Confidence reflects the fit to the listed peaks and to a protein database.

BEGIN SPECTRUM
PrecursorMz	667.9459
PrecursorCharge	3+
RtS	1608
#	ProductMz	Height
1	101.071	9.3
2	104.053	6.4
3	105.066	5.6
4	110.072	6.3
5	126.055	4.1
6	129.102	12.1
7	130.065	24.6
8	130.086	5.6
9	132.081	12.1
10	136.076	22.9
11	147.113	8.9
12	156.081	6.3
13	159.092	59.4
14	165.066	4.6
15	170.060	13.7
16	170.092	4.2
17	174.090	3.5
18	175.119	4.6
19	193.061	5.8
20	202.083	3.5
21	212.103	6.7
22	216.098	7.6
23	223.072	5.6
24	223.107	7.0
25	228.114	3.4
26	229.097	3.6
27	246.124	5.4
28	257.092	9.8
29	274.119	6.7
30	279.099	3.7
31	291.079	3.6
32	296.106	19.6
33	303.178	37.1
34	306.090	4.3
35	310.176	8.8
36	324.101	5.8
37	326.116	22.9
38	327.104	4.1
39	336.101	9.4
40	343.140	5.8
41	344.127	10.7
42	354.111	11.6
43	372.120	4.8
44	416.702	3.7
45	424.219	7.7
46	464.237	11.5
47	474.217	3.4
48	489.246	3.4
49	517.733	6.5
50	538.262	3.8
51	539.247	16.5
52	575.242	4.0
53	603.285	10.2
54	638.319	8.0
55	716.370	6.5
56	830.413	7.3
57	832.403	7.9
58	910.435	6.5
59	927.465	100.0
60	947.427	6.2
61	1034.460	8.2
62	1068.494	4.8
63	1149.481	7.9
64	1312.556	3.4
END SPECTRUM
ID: WSSQNSYDSN[Deamidated]GHVN[Deamidated]NYK, probable
Modifications: deamidation on N10 and deamidation on N14; Monoisotopic mass: 2000.8137 Da; Explained intensity: 35%; Backbone bonds with an ion: 11 of 16; Taxon: Drosophila melanogaster; Order not shown by the fragments: W1-S2, S3-S6, G11-H12
Fragment assignments:
mz,ion
101.071,Q immonium
110.072,H immonium
129.102,y1-H2O
130.086,y1-NH3
136.076,Y immonium
147.113,y1
159.092,W immonium
246.124,a2
274.119,b2
310.176,y2
343.140,b3-H2O
416.702,y7^2
424.219,y3
474.217,y8^2
517.733,y9^2
539.247,y4
575.242,y10^2
638.319,y5
832.403,y7
947.427,y8
1034.460,y9
1149.481,y10
1312.556,y11

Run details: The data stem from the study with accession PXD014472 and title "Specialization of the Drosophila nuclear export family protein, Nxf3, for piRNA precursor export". The sample is from Drosophila melanogaster. Experimental condition: strain: w1118; material: ovary; genotype: wild type (control); time: 3-5 days old; treatment: Nxf3 immunoprecipitation; extract: anti-Nxf3 immunoprecipitate, on-bead trypsin digest. Proteins were proteolysed with trypsin. Recorded with HCD fragmentation (instrument: Q Exactive HF).